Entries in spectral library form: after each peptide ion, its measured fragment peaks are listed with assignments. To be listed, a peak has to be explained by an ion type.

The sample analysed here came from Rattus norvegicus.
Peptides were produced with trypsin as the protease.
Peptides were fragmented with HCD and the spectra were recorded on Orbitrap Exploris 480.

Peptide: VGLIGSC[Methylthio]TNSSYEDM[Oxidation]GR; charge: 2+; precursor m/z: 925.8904
- peak 129.103 / 4 a2
- peak 157.098 / 6 b2
- peak 171.113 / 4 internal GL
- peak 175.119 / 4 y1
- peak 232.141 / 5 y2
- peak 258.145 / 5 internal IGS
- peak 270.181 / 87 b3
- peak 284.198 / 6 internal GLI
- peak 341.219 / 5 internal GLIG
- peak 355.271 / 27 a4
- peak 379.176 / 15 y3
- peak 383.266 / 8 b4
- peak 494.201 / 9 y4
- peak 623.241 / 10 y5
- peak 782.305 / 4 y14-H2O^2+
- peak 782.800 / 5 y14-H2O^2+ isotope
- peak 786.309 / 14 y6
- peak 791.299 / 19 y14^2+
- peak 809.338 / 6 y7-CH4SO
- peak 847.848 / 4 y15^2+
- peak 873.341 / 21 y7
- peak 896.378 / 7 y8-CH4SO
- peak 916.888 / 6 precursor-H2O^2+
- peak 960.374 / 26 y8
- peak 1074.417 / 21 y9
- peak 1111.463 / 10 y10-CH4SO
- peak 1175.463 / 25 y10
- peak 1324.460 / 30 y11
- peak 1347.500 / 13 y12-CH4SO
- peak 1404.518 / 47 y13-CH4SO
- peak 1411.486 / 27 y12
- peak 1450.492 / 7 y13-H2O
- peak 1451.475 / 9 y13-NH3
- peak 1468.514 / 100 y13
- peak 1581.599 / 12 y14
Posterior probability: 99%

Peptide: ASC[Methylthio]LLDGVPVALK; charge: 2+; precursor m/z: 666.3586
- peak 129.102 / 23 y1-H2O
- peak 130.086 / 15 y1-NH3
- peak 147.113 / 36 y1
- peak 159.076 / 15 b2
- peak 260.197 / 19 y2
- peak 290.063 / 94 b3-H2O
- peak 308.074 / 56 b3
- peak 331.234 / 20 y3
- peak 350.120 / 17 internal SC[Methylthio]L
- peak 393.161 / 33 a4
- peak 421.157 / 47 b4
- peak 527.356 / 100 y5
- peak 683.447 / 68 y7
- peak 1054.507 / 16 b11-H2O
Posterior probability: 99%

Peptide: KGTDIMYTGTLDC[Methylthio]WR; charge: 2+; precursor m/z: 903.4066
- peak 136.076 / 15 Y immonium
- peak 159.092 / 6 W immonium
- peak 175.119 / 17 y1
- peak 186.123 / 10 b2
- peak 187.144 / 18 internal TL-CO
- peak 215.139 / 19 internal TL
- peak 287.172 / 8 b3
- peak 384.188 / 12 b4-H2O
- peak 387.190 / 7 internal GTDI
- peak 402.198 / 43 b4
- peak 487.289 / 16 a5
- peak 497.273 / 9 b5-H2O
- peak 510.195 / 38 y3
- peak 515.284 / 29 b5
- peak 625.222 / 8 y4
- peak 640.295 / 11 b12-NH3^2+
- peak 646.324 / 28 b6
- peak 738.304 / 8 y5
- peak 781.390 / 6 a7
- peak 809.384 / 23 b7
- peak 894.401 / 40 precursor-H2O^2+
- peak 896.376 / 43 y7
- peak 910.434 / 12 b8
- peak 997.422 / 66 y8
- peak 1160.487 / 86 y9
- peak 1291.529 / 100 y10
- peak 1296.614 / 16 b12
- peak 1404.612 / 39 y11
- peak 1519.640 / 14 y12
- peak 1620.683 / 10 y13
- peak 1677.712 / 35 y14
Posterior probability: 99%

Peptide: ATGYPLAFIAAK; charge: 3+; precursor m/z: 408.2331
- peak 120.081 / 100 F immonium
- peak 129.102 / 25 y1-H2O
- peak 130.086 / 21 y1-NH3
- peak 136.076 / 60 Y immonium
- peak 145.097 / 24 y3^2+
- peak 147.113 / 47 y1
- peak 157.134 / 7 internal LA-CO
- peak 173.092 / 26 b2
- peak 183.149 / 23 internal PL-CO
- peak 185.129 / 8 internal LA
- peak 191.118 / 15 internal AF-CO
- peak 200.139 / 9 y2-H2O
- peak 211.144 / 19 internal PL
- peak 212.104 / 16 b3-H2O
- peak 218.150 / 49 y2
- peak 219.113 / 18 internal AF
- peak 233.165 / 29 internal FI-CO
- peak 256.166 / 6 internal IAA
- peak 261.161 / 17 internal FI
- peak 275.174 / 6 y5^2+
- peak 282.182 / 18 internal PLA
- peak 289.187 / 85 y3
- peak 322.141 / 9 internal TGY
- peak 332.198 / 35 internal LAF
- peak 365.180 / 46 a4
- peak 393.176 / 36 b4
- peak 402.271 / 57 y4
- peak 403.231 / 11 internal AFIA
- peak 415.761 / 33 y8^2+
- peak 429.251 / 7 internal PLAF
- peak 462.236 / 29 a5
- peak 472.219 / 10 b5-H2O
- peak 490.229 / 34 b5
- peak 549.338 / 57 y5
- peak 575.319 / 10 a6
- peak 585.305 / 15 b6-H2O
- peak 603.315 / 13 b6
- peak 620.375 / 87 y6
- peak 733.459 / 16 y7
- peak 830.510 / 20 y8
Posterior probability: 99%

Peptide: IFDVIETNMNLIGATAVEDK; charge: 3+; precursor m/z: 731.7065
- peak 120.081 / 41 F immonium
- peak 129.102 / 15 y1-H2O
- peak 147.113 / 9 y1
- peak 199.180 / 7 internal LI-CO
- peak 227.176 / 6 internal LI
- peak 228.134 / 12 internal NL
- peak 233.165 / 21 a2
- peak 261.160 / 13 b2
- peak 262.140 / 9 y2
- peak 376.186 / 22 b3
- peak 391.183 / 9 y3
- peak 447.262 / 9 a4
- peak 475.256 / 15 b4
- peak 490.251 / 8 y4
- peak 561.285 / 10 y5
- peak 588.346 / 8 b5
- peak 662.333 / 14 y6
- peak 717.379 / 6 b6
- peak 733.367 / 13 y7
- peak 772.377 / 9 y8-H2O
- peak 790.394 / 100 y8
- peak 903.477 / 44 y9
- peak 1016.565 / 9 y10
- peak 1063.502 / 9 b9
- peak 1130.604 / 7 y11
- peak 1160.523 / 8 b10-NH3
- peak 1177.574 / 11 b10
- peak 1290.660 / 7 b11
Posterior probability: 99%